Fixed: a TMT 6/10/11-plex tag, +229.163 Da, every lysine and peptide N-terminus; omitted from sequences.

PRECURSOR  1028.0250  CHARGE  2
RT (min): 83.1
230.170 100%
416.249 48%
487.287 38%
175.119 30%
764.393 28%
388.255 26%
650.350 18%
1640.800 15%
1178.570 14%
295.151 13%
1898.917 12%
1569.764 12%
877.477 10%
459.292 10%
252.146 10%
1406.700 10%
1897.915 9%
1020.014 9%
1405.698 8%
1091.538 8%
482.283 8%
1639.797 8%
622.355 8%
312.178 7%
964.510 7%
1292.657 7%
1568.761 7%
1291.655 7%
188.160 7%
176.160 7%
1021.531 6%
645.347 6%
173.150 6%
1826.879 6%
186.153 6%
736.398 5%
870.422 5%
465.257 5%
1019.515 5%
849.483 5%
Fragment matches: 175.119 y1 | 312.178 y2 | 482.283 y4 | 645.347 y5 | 1091.538 y9 | 1178.570 y10 | 1291.655 y11 | 1405.698 y12 | 1568.761 y13 | 1639.797 y14 | 416.249 b1 | 487.287 b2 | 650.350 b3 | 764.393 b4 | 877.477 b5 | 964.510 b6 | 1021.531 b7 | 295.151 y2-NH3 | 465.257 y4-NH3 | 870.422 y7-NH3 | 388.255 a1 | 459.292 a2 | 622.355 a3 | 736.398 a4 | 849.483 a5 | 1019.515 precursor-NH3²⁺ | 230.170 whole tag | 1020.014 precursor-NH3²⁺+i | 1292.657 y11+i | 1406.700 y12+i | 1569.764 y13+i | 1640.800 y14+i
Peptide matches:
* WAYNLSGFNQYGLHR (99%)
Modifications: only the fixed ones
Chemical formula: C93[13C]4H136N25[15N]O24
Precursor mass error: +1.4 ppm
Share of listed intensity explained: 89%
Residues the ladder does not order: F8-Q10, G12-L13

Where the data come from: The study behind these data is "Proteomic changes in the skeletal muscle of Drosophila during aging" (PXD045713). Origin (species): Drosophila melanogaster. Conditions of this sample: run type: fraction series; strain: w1118; material: thorax (skeletal muscle), male; mixed conditions: age 1 week and 8 weeks; fraction: 15. The protease used was trypsin. Spectra were recorded on Orbitrap Fusion using HCD fragmentation.